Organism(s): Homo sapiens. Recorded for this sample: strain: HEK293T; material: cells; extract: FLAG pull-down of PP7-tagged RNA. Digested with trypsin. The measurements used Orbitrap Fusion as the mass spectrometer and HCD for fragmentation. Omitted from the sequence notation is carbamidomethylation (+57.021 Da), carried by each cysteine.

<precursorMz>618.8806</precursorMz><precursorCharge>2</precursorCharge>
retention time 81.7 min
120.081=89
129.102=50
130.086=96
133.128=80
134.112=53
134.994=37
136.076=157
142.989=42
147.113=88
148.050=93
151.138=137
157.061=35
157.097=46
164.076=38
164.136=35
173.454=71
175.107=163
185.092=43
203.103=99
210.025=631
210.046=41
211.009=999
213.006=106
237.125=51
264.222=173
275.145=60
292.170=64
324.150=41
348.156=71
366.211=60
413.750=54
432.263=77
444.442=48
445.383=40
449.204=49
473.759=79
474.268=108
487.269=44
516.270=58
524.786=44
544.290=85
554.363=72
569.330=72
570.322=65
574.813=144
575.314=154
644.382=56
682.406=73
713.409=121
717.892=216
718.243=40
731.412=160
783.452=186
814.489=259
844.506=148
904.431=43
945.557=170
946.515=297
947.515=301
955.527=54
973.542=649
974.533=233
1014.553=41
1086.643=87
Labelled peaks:
151.138,y1+
264.222,y2+
554.363,y10++
292.170,b2+
644.382,b6+
731.412,b7+
366.211,b7++
844.506,b8+
973.542,b9+
487.269,b9++
1086.643,b10+
133.128,y1-H2O+
134.112,y1-NH3+
275.145,b2-NH3+
713.409,b7-H2O+
413.750,b8-H2O++
955.527,b9-H2O+
First choice: ER[Label:13C(6)]PAAISIEIK[Label:2H(4)], 99%
Chemical formula: C48[13C]6H91[2H]4N15O17; Precursor error: -1.3 ppm; Intensity explained: 26%; Bonds covered: 7 of 10; Taxon: Homo sapiens; Residues whose order the peaks leave open: P3-I6